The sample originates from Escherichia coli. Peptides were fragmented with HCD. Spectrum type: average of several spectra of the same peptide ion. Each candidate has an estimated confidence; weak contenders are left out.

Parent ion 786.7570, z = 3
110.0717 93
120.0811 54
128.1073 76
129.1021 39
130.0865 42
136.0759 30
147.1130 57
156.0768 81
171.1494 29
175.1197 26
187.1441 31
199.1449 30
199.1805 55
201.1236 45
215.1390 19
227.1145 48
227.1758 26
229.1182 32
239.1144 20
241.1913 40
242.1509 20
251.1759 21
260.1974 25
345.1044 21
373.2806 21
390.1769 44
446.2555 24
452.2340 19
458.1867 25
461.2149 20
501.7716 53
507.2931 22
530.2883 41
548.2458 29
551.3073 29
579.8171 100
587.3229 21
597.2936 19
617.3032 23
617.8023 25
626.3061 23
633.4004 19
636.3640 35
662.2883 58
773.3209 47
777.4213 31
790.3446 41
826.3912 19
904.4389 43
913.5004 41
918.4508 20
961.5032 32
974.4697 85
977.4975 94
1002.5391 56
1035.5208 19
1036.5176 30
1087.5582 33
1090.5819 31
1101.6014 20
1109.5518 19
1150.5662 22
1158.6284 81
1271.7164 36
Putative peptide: VVLVHGN[Deamidated]GPQVGLLALQNSAYAH [firm]
PTMs: deamidation on N7
Matched intensity: 50%
Labelled peaks:
110.0717 93 imm(H)
120.0811 54 none
128.1073 76 none
129.1021 39 none
130.0865 42 none
136.0759 30 imm(Y)
147.1130 57 none
156.0768 81 y1
171.1494 29 a2
175.1197 26 none
187.1441 31 none
199.1449 30 b2
199.1805 55 internal LL-CO
201.1236 45 none
215.1390 19 none
227.1145 48 y2
227.1758 26 internal LL
229.1182 32 none
239.1144 20 none
241.1913 40 none
242.1509 20 internal LQ
251.1759 21 none
260.1974 25 none
345.1044 21 none
373.2806 21 none
390.1769 44 y3
446.2555 24 none
452.2340 19 none
458.1867 25 none
461.2149 20 y4
501.7716 53 b10^2+
507.2931 22 none
530.2883 41 none
548.2458 29 y5
551.3073 29 b11^2+
579.8171 100 b12^2+
587.3229 21 none
597.2936 19 none
617.3032 23 none
617.8023 25 none
626.3061 23 none
633.4004 19 none
636.3640 35 b13^2+
662.2883 58 y6
773.3209 47 y7-NH3
777.4213 31 b8
790.3446 41 y7
826.3912 19 none
904.4389 43 none
913.5004 41 none
918.4508 20 none
961.5032 32 none
974.4697 85 y9
977.4975 94 none
1002.5391 56 b10
1035.5208 19 none
1036.5176 30 none
1087.5582 33 y10
1090.5819 31 none
1101.6014 20 b11
1109.5518 19 none
1150.5662 22 none
1158.6284 81 b12
1271.7164 36 b13